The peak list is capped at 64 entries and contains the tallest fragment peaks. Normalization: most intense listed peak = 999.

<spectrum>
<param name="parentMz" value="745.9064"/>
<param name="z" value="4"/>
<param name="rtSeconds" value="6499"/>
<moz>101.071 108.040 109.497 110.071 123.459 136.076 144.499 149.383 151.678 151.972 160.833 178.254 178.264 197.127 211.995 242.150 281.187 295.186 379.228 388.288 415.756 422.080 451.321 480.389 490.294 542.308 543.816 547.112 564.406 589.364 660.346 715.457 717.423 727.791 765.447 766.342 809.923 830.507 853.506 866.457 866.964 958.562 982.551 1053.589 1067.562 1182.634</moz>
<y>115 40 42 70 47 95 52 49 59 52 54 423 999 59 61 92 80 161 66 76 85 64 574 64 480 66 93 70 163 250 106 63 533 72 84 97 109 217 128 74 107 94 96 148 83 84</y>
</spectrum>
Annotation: y1 451.321 | y2 564.406 | y4 853.506 | y5 982.551 | y6 1053.589 | y7 1182.634 | y8 2+ 660.346 | y11 2+ 809.923 | y12 2+ 866.457 | b2 490.294 | b3 589.364 | b4 717.423 | b5 830.507 | b6 958.562 | y3-NH3 765.447 | internal QL 242.150 | imm. Q 101.071 | imm. H 110.071 | imm. Y 136.076 | y12 2+ 13C 866.964
Peptide matches:
* (tmtpro)-ANVQLQQYLADLHEAEAW(diox)IK(tmtpro) (90%)
Theoretical neutral mass: 2979.5951 Da
Organism: Mus musculus
Precursor neutral mass: 2979.596 Da

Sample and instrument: Source species: Mus musculus. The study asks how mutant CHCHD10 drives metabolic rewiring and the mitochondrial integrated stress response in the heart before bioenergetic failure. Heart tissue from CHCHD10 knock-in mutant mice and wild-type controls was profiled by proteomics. Sample conditions: material: heart. Cleaved with trypsin. Spectra were acquired by HCD fragmentation; the instrument was Orbitrap Fusion Lumos.